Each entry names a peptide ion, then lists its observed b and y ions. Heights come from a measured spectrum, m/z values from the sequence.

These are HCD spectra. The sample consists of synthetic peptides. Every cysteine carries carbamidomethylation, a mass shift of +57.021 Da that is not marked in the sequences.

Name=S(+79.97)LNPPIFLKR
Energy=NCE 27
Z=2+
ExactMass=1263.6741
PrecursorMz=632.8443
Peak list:
175.119(4) <y1>
281.090(7) <b2>
303.214(2) <y2>
387.255(4) <y6^2>
395.133(9) <b3>
416.298(2) <y3>
435.782(100) <y7^2>
492.803(21) <y8^2>
549.345(3) <y9^2>
563.366(4) <y4>
676.450(2) <y5>
773.503(13) <y6>
870.556(83) <y7>
984.599(4) <y8>

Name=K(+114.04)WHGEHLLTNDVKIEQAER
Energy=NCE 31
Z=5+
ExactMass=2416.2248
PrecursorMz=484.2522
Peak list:
175.119(26) <y1>
188.103(3) <y3^2>
304.162(25) <y2>
363.196(2) <y9^3>
372.530(3) <b8^3>
373.196(5) <y6^2>
375.199(45) <y3>
429.224(12) <b2>
434.893(2) <y11^3>
437.243(43) <y7^2>
445.207(47) <b6^2>
482.569(3) <b11^3>
486.777(57) <y8^2>
501.749(25) <b7^2>
503.257(39) <y4>
544.291(28) <y9^2>
555.969(4) <y14^3>
558.291(10) <b8^2>
566.283(4) <b3>
601.312(40) <y10^2>
608.815(5) <b9^2>
617.990(6) <y16^3>
632.300(84) <y5>
651.836(92) <y11^2>
663.676(19) <y17^3>
665.836(4) <b10^2>
708.378(42) <y12^2>
723.350(10) <b11^2>
725.703(6) <y18^3>
745.384(100) <y6>
752.347(5) <b5>
764.920(11) <y13^2>
772.884(4) <b12^2>
873.479(37) <y7>
889.406(8) <b6>
926.482(5) <y16^2>
972.547(7) <y8>
1087.574(3) <y9>

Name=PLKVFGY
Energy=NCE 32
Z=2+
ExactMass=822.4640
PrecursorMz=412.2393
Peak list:
182.081(100) <y1>
211.144(28) <b2>
239.103(71) <y2>
339.239(26) <b3>
386.171(30) <y3>
438.307(34) <b4>
485.239(9) <y4>
613.334(61) <y5>
642.397(8) <b6>
726.419(53) <y6>

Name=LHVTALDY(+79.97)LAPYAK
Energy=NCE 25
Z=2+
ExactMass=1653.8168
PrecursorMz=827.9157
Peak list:
147.113(13) <y1>
218.150(6) <y2>
251.150(100) <b2>
350.219(73) <b3>
451.266(8) <b4>
478.266(67) <y4>
522.303(20) <b5>
549.303(19) <y5>
635.388(18) <b6>
702.844(4) <y12^2>
750.414(5) <b7>
771.374(30) <y13^2>
905.417(5) <y7>
993.444(6) <b8>
1020.444(30) <y8>
1106.528(8) <b9>
1133.528(37) <y9>
1177.565(46) <b10>
1204.565(29) <y10>
1305.613(75) <y11>
1404.681(58) <y12>

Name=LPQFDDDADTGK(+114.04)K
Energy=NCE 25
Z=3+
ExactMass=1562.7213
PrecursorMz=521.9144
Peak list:
147.113(6) <y1>
211.144(9) <b2>
223.640(1) <y3^2>
274.164(19) <y4^2>
331.677(13) <y5^2>
339.203(7) <b3>
367.196(7) <y6^2>
389.251(17) <y2>
424.709(2) <y7^2>
446.272(58) <y3>
482.223(2) <y8^2>
486.271(9) <b4>
539.736(2) <y9^2>
547.320(74) <y4>
601.298(13) <b5>
613.270(6) <y10^2>
662.347(67) <y5>
677.299(4) <y11^2>
716.325(31) <b6>
733.384(10) <y6>
831.352(100) <b7>
848.411(2) <y7>
902.389(25) <b8>
963.438(1) <y8>
1017.416(35) <b9>
1078.465(2) <y9>
1225.533(2) <y10>

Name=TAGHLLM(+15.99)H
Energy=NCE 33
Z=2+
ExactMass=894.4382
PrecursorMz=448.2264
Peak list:
156.077(100) <y1>
173.092(12) <b2>
230.114(3) <b3>
303.112(9) <y2>
333.673(10) <y5^2>
362.184(10) <y6^2>
367.172(12) <b4>
397.703(7) <y7^2>
480.257(9) <b5>
529.280(10) <y4>
593.341(6) <b6>
666.339(3) <y5>
723.361(7) <y6>
740.376(9) <b7>
794.398(2) <y7>

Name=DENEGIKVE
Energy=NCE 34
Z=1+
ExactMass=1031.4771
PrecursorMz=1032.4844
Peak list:
148.060(1) <y1>
245.077(26) <b2>
247.129(8) <y2>
359.120(27) <b3>
375.224(100) <y3>
488.162(23) <b4>
488.308(9) <y4>
545.184(76) <b5>
545.329(17) <y5>
658.268(27) <b6>
674.372(5) <y6>
786.363(4) <b7>
788.415(7) <y7>
885.431(44) <b8>
917.457(5) <y8>